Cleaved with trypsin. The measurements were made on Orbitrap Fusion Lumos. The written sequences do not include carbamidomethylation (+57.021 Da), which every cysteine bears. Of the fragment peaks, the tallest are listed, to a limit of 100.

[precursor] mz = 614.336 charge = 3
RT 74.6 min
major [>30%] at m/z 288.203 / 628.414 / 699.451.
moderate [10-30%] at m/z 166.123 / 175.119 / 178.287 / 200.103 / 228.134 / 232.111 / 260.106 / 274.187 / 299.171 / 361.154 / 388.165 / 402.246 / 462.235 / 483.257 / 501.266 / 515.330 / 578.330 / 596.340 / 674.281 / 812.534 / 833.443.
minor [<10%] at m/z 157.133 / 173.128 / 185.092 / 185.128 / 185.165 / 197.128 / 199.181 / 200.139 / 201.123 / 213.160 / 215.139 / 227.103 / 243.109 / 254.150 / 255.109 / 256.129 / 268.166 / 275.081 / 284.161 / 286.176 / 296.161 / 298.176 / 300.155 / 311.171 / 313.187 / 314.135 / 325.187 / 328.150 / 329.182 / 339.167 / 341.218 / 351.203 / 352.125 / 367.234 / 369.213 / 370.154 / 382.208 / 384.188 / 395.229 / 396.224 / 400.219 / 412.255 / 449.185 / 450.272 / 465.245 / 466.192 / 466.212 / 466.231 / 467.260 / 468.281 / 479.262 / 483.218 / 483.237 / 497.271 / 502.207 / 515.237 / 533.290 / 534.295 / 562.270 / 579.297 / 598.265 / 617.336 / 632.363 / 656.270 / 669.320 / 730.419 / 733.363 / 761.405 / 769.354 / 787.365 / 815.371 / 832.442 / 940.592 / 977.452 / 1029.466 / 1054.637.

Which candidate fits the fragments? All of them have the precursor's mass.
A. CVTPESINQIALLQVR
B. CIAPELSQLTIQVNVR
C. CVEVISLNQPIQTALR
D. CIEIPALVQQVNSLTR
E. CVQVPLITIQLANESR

CVTPESINQIALLQVR, labeled A. Number of matched b and y ions: 14 for A, 2 for B, 3 for C, 1 for D and 3 for E.

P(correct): 0.99
Identified fragments: {"175.119": "y1", "232.111": "a2", "260.106": "b2", "274.187": "y2", "298.176": "internal-VTP", "313.187": "internal-QIA", "314.135": "internal-PES", "328.150": "internal-TPE", "341.218": "internal-LQV", "361.154": "b3", "402.246": "y3", "515.330": "y4", "628.414": "y5", "656.270": "b6-H2O", "669.320": "internal-PESINQ", "674.281": "b6", "699.451": "y6", "769.354": "b7-H2O", "787.365": "b7", "812.534": "y7", "940.592": "y8", "1029.466": "b9", "1054.637": "y9"}